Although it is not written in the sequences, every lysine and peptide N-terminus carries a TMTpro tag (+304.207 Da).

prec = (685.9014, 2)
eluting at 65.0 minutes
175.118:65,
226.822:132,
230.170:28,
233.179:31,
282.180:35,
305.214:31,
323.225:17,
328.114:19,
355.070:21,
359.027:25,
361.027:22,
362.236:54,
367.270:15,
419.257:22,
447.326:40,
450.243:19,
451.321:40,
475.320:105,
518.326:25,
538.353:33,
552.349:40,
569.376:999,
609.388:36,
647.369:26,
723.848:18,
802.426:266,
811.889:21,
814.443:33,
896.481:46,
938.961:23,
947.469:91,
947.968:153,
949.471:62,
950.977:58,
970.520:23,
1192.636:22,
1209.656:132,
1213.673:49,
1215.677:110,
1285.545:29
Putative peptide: GLPDDPALIR [98%]
Mods: only the fixed ones; Elemental formula: C55[13C]7H104N14[15N]2O18; Calculated monoisotopic mass: 1369.7890 Da; Precursor error: -0.6 ppm; Matched intensity: 57%; Backbone bonds with an ion: 5 of 9; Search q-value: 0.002; Observed mass: 1369.788 Da; Order not fixed by the main ion series: P3-D5, P6-A7
Peaks accounted for: 175.12 -> y1, 569.38 -> y5, 896.48 -> y8, 362.24 -> b1, 475.32 -> b2, 802.43 -> b5, 970.52 -> b7, 552.35 -> y5-NH3, 447.33 -> a2, 282.18 -> internal PAL, 328.11 -> internal PDD, 305.21 -> intact tag

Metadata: Digestion protease: trypsin. These spectra were measured on Orbitrap Fusion Lumos.